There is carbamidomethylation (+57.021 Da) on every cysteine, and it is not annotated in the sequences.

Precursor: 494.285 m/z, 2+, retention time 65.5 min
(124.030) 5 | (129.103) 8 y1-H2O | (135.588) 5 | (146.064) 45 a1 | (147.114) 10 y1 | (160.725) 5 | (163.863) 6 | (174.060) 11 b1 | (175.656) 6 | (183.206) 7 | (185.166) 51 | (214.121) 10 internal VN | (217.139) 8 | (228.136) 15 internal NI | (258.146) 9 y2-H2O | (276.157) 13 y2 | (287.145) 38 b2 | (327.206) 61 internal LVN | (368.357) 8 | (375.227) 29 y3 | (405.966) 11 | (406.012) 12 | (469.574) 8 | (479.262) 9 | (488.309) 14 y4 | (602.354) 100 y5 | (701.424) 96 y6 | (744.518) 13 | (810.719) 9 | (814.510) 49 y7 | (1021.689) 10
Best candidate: [+42.0106]-MLVNIVEK, almost certain
PTMs: acetylation on the N-terminus
Observed mass: 986.555 Da

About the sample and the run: The sample was obtained from Homo sapiens. Fragmentation used: HCD.